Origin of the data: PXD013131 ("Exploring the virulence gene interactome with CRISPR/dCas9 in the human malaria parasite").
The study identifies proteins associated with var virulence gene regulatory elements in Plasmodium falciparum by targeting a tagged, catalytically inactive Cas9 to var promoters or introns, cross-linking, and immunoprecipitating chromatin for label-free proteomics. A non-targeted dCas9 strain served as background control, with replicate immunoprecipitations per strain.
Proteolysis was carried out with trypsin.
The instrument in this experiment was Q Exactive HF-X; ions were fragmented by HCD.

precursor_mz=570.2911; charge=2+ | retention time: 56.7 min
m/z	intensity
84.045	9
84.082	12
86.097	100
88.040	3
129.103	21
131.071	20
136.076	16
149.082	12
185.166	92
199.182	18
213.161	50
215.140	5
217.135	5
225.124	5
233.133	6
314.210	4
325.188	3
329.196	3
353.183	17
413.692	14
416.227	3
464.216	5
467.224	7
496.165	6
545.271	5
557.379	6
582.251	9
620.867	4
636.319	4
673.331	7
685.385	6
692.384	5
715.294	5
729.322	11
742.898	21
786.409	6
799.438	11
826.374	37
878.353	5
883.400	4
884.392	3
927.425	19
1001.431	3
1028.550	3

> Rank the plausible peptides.
- VITPFDYER, 99%

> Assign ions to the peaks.
imm(E-H2O) 84.045, imm(L/I) 86.097, imm(D) 88.040, imm(Y) 136.076, a2 185.166, b2 213.161, internal-IT 215.140, b3 314.210, y6 2+ 413.692, y7 2+ 464.216, y3 467.224, y4 582.251, y5 729.322, y6 826.374, y7 927.425

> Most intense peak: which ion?
m/z 86.097 is identified as imm(L/I), representing the immonium ion of leucine or isoleucine.

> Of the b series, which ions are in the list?
b2 and b3.

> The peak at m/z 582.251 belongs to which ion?
The peak at m/z 582.251 is y4: the last 4 residues (DYER), charge 1+.

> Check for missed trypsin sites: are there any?
The peptide contains none.